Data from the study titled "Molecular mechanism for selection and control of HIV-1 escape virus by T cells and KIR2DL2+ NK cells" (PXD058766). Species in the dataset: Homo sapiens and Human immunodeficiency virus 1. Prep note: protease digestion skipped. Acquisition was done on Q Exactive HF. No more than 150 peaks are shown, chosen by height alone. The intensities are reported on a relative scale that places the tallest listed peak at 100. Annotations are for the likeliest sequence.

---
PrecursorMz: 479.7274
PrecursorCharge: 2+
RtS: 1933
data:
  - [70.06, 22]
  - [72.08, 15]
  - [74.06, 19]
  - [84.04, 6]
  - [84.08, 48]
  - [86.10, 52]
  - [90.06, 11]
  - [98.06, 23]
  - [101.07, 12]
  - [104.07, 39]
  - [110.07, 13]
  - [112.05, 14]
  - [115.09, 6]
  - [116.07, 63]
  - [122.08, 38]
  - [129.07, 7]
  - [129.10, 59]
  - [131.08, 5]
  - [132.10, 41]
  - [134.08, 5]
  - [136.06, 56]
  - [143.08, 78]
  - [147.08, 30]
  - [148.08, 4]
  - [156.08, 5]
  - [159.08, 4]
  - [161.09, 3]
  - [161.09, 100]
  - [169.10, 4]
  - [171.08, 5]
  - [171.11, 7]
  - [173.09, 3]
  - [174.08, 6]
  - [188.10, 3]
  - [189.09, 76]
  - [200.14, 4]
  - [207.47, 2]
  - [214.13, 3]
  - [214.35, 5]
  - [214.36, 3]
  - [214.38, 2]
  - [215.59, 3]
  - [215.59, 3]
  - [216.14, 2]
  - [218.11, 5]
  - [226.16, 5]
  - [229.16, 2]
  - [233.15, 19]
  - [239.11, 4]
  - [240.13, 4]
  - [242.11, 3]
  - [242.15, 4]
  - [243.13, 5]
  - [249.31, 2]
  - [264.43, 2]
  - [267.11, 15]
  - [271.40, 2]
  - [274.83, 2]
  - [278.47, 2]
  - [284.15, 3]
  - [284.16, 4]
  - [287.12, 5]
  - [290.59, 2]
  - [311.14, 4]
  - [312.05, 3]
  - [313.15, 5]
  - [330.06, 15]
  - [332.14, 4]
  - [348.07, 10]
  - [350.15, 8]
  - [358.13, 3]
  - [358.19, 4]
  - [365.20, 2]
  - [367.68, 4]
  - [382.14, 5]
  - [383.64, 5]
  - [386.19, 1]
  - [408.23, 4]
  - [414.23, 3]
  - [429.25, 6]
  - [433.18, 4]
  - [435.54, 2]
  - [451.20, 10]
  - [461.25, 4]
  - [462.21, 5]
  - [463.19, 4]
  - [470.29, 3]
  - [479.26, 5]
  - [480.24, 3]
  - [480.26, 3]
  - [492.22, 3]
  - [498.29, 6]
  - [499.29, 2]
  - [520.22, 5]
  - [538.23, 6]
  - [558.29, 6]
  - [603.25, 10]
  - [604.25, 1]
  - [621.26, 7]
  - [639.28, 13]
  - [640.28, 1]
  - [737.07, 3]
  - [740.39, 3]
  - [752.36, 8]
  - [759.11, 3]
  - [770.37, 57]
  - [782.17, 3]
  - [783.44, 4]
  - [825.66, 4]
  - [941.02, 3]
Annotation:
- 70.06: P immonium
- 74.06: T immonium
- 86.10: L/I immonium
- 110.07: H immonium
- 132.10: y1
- 161.09: a2
- 171.08: b2-H2O
- 189.09: b2
- 233.15: y2
- 311.14: b6-H2O++
- 350.15: internal PDH
- 451.20: internal TPDH
- 520.22: b5-H2O
- 538.23: b5
- 558.29: y5
- 621.26: b6-H2O
- 639.28: b6
- 640.28: b6 M+1
- 752.36: y7-H2O
- 770.37: y7
Proposed peptides:
  STPDHTSTL: 0.99
Elemental formula: C39H63N11O17 | Explained intensity: 37% | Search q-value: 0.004 | From protein: WD repeat and coiled-coil-containing protein (WDCP, Q9H6R7) | Organism: Homo sapiens